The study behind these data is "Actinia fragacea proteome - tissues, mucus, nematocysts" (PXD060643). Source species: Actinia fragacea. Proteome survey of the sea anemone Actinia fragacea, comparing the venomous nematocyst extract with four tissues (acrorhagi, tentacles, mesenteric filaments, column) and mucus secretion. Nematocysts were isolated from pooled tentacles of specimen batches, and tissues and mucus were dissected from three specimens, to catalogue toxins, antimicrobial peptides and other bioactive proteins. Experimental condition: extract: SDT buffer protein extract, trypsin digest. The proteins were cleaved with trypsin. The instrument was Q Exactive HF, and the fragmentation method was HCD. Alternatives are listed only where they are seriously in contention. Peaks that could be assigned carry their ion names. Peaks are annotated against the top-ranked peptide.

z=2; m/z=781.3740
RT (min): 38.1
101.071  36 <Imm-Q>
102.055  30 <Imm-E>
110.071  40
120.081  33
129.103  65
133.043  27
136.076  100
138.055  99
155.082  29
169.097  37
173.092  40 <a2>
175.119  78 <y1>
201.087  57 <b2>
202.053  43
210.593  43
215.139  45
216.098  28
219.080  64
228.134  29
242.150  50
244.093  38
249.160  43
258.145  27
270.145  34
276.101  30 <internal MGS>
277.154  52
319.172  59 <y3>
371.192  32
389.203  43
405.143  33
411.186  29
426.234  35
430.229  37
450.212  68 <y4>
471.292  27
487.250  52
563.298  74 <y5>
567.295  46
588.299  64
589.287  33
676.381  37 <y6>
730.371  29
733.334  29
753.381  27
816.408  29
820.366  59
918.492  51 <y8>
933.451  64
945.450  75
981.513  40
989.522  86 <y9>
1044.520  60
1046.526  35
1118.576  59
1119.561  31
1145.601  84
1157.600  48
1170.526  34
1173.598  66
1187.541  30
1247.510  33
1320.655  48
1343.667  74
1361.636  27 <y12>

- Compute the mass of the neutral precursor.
  Evaluating 2 × (m/z − 1.00728) gives 1560.733 Da.

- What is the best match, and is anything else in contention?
  AEDQEANQILMGSR
Posterior probability: 99%
Also possible: none

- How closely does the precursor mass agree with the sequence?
  Error +8.5 ppm vs. calculated m/z 781.3674.

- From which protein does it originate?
  Universal stress protein A-like protein (LOC116304095, A0A6P8ITR2, Actinia tenebrosa), residues 108 to 121.